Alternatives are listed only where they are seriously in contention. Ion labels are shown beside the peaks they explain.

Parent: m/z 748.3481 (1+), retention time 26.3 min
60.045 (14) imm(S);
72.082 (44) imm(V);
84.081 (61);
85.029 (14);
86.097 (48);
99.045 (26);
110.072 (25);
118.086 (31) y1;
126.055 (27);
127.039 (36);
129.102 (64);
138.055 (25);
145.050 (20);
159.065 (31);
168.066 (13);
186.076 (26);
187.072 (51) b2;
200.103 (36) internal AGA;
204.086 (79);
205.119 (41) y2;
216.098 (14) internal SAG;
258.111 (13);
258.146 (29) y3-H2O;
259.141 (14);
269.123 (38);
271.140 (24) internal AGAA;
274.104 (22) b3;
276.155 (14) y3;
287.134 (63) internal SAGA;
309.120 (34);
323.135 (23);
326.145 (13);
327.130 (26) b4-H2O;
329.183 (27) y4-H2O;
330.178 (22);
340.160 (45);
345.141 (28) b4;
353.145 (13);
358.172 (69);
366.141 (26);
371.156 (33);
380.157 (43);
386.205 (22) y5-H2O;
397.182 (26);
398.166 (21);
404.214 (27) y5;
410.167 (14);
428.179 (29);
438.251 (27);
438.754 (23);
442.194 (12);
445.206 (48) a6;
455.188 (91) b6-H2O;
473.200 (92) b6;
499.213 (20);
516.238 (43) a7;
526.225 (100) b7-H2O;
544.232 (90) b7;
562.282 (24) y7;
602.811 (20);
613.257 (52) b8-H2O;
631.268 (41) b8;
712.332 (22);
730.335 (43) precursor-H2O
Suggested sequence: GESAGAASV (0.99)
Modifications: none; Theoretical neutral mass: 747.3399 Da; Share of listed intensity explained: 51%; Bond coverage: 6 of 8; Order taken from the database: G1-E2, G5-A6

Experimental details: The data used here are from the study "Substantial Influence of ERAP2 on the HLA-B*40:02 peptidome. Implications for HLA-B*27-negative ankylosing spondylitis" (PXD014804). Organism(s): Homo sapiens. Which protease was used? None; the peptides were measured undigested. The spectra come from Q Exactive, and fragmentation was by HCD.